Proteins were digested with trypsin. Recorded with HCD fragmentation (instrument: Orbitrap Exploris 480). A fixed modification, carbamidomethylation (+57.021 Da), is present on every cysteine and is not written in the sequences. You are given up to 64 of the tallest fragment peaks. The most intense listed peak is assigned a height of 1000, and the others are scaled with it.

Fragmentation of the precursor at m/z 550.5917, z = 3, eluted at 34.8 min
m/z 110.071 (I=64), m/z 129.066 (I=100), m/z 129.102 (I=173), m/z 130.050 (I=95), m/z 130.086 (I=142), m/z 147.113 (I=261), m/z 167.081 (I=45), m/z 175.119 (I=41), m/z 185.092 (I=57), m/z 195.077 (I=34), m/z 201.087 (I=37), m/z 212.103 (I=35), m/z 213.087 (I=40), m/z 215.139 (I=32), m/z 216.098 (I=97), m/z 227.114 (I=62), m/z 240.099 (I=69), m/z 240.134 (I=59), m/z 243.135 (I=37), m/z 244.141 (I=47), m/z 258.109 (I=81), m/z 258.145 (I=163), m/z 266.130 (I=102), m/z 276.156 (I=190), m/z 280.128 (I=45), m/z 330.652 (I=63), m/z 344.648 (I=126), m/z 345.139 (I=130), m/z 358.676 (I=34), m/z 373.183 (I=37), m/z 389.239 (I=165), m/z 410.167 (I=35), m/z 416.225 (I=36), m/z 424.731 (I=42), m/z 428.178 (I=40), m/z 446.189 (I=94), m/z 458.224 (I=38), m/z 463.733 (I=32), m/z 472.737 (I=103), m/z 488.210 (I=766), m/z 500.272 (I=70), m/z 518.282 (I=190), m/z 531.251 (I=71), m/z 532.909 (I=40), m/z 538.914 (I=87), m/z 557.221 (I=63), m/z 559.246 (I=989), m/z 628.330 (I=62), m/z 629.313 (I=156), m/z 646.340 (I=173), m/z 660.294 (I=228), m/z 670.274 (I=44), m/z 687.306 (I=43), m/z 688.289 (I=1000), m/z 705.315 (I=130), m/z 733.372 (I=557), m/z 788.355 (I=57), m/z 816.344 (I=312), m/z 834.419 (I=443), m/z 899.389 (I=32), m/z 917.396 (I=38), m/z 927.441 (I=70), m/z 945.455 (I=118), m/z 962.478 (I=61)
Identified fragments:
y1 147.11
y2 276.16
y3 389.24
y4 518.28
y5 646.34
y6 733.37
y7 834.42
y8 962.48
b2 244.14
b3 373.18
b4 488.21
b5 559.25
b5(2+) 280.13
b6 688.29
b6(2+) 344.65
b7 816.34
b8 917.40
y1-H2O 129.10
y1-NH3 130.09
y2-H2O 258.15
y4-H2O 500.27
y5-H2O 628.33
y5-NH3 629.31
y6-NH3(2+) 358.68
y8-NH3 945.46
y8-H2O(2+) 472.74
b2-NH3 227.11
b6-H2O 670.27
b8-H2O 899.39
a5 531.25
a6 660.29
a7 788.36
internal-AE 201.09
internal-EI-CO 215.14
internal-SQ 216.10
internal-EQ-H2O 240.10
internal-EI 243.14
internal-EQ 258.11
internal-SQE 345.14
internal-EQTS 446.19
internal-SQEI 458.22
First choice: SREDAEQTSQEIEK
How sure: secure, 99%
Competing matches: none
Elemental formula: C65H108N20O30 | Precursor error: -0.5 ppm | Matched intensity: 85% | Cleavages seen: 12 of 13 | Neutral mass: 1648.753 Da | Order not shown by the fragments: S1-R2